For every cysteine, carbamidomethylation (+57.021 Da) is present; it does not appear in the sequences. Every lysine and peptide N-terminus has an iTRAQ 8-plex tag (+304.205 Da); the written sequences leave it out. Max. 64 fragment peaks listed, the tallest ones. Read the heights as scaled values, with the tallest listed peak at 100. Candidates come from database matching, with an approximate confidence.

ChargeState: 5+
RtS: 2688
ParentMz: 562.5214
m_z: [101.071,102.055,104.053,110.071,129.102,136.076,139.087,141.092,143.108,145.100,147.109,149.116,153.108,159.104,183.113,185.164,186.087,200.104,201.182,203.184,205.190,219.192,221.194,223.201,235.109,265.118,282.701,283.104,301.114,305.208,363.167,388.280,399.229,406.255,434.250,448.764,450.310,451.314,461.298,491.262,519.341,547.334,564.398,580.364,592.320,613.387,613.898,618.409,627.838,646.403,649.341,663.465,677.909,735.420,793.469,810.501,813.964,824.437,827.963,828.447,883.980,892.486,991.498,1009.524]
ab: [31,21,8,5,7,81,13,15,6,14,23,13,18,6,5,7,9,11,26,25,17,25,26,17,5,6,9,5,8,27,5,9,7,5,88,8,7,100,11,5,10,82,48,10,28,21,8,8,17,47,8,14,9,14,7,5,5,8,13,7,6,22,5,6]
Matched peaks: {"451.314": "y1 +K", "564.398": "y2 +I", "282.701": "y2^2", "663.465": "y3 +V", "434.250": "b1 +E", "547.334": "b2 +L", "646.403": "b3 +V", "793.469": "b4 +F", "613.387": "b5^2 +K", "677.909": "b6^2 +E", "735.420": "b7^2 +D", "827.963": "b9^2 +GQ", "892.486": "b10^2 +E", "1009.524": "b12^2 +YA", "406.255": "a1", "519.341": "a2", "618.409": "a3", "186.087": "internal GQ", "301.114": "internal DGQ", "824.437": "internal FKED", "101.071": "Q immonium", "102.055": "E immonium", "136.076": "Y immonium", "305.208": "cleaved tag"}
Peptide: ELVFKEDGQEYAQVIK (0.99)
PTMs: only the fixed ones | Monoisotopic mass: 2807.5837 Da | Mass error: -4.7 ppm | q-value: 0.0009 | Measured neutral mass: 2807.571 Da | Residues whose order the peaks leave open: G8-Q9, Y11-A12

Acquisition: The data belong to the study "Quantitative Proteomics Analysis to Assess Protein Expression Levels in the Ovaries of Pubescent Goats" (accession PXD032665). The origin of the sample is Capra hircus. Sample details: strain: Anhui white goat; material: ovary; itraq mix: prepubertal and pubertal ovaries. Enzymatic digestion was performed using trypsin. The measurements were made on Q Exactive HF.